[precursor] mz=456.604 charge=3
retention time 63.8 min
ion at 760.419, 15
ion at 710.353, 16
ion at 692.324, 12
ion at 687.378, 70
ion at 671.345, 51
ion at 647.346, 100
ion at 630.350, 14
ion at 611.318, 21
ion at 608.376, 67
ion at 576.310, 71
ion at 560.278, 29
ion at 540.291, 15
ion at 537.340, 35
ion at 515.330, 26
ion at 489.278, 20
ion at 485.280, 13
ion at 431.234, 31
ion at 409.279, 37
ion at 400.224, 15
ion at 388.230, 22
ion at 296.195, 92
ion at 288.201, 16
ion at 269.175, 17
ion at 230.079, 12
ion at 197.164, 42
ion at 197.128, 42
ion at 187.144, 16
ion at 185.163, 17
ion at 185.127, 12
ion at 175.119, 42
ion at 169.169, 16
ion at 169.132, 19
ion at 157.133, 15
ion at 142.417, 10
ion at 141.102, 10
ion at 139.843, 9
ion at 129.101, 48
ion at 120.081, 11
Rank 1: (+26)-VAVLQALASTVNR
Match probability: 0.90
Could also be: none
Mods: an acetaldehyde adduct on the N-terminus
Intensity explained: 51%
Backbone bonds with an ion: 10 of 12
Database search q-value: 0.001
Species: Homo sapiens
Neutral mass: 1366.790 Da
Order not fixed by the main ion series: V1-A2, V11-N12
Interpreted peaks: [(157.13, "internal AL-CO"), (169.13, "a2"), (175.12, "y1"), (185.13, "internal AL"), (197.13, "b2"), (296.20, "b3"), (388.23, "y3"), (409.28, "b4"), (489.28, "y4"), (537.34, "b5"), (576.31, "y5"), (608.38, "b6"), (647.35, "y6")]

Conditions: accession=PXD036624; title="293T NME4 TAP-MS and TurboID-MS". The specimen is from Homo sapiens. HEK293T cells stably expressing NME4 fused to an SFB triple tag or to TurboID were used. Interacting proteins were identified by tandem affinity purification-MS or by proximity biotinylation-MS, with two runs each. Sample conditions: strain: HEK293T; material: cells; treatment: bait: NME4. The sample was digested using trypsin. Mass spectrometer Q Exactive HF, fragmentation HCD.